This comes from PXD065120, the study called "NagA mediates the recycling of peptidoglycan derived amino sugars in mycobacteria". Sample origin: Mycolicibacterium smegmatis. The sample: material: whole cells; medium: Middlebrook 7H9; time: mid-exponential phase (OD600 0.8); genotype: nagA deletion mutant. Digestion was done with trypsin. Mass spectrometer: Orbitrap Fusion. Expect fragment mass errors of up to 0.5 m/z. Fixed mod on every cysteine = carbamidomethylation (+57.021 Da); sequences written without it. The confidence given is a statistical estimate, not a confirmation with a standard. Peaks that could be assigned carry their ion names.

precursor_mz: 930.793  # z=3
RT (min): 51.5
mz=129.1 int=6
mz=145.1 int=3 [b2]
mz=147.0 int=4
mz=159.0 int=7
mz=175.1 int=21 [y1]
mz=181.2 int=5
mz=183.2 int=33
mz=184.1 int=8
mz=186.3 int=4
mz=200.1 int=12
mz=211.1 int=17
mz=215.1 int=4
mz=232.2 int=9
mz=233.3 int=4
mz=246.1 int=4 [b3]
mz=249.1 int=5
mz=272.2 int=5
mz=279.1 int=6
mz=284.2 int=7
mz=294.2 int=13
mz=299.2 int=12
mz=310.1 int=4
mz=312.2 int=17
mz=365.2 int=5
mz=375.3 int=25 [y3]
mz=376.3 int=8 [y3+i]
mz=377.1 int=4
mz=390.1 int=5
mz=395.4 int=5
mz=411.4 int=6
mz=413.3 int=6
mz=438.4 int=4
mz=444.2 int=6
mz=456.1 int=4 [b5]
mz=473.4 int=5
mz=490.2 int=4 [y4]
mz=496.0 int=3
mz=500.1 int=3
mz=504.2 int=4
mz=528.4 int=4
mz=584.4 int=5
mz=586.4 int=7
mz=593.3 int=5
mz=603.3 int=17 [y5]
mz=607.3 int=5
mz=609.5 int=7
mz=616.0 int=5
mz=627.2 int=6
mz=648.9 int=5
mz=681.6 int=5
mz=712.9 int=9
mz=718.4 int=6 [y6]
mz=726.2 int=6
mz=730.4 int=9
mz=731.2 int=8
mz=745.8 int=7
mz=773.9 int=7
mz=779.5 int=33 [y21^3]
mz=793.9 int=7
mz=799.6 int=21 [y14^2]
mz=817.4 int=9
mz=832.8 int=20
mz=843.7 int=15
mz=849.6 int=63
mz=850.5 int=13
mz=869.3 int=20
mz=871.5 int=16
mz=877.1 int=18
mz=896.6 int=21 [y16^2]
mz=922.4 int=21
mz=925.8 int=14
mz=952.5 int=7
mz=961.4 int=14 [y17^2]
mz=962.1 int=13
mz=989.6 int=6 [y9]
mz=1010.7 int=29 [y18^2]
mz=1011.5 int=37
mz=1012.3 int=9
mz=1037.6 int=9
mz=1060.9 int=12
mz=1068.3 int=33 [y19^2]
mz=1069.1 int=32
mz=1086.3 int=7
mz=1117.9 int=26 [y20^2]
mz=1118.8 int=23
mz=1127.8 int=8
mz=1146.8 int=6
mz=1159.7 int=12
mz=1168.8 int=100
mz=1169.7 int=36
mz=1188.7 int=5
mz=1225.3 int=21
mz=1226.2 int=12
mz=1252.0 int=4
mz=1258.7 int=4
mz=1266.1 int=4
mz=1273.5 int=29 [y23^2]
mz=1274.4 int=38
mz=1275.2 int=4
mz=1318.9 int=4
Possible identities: {"SGTPITVDVEGHGRHEELASDIDLSR": 0.99}
PTMs: none
Theoretical neutral mass: 2789.3580 Da
Matched intensity: 24%
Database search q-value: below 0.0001
Measured neutral mass: 2789.357 Da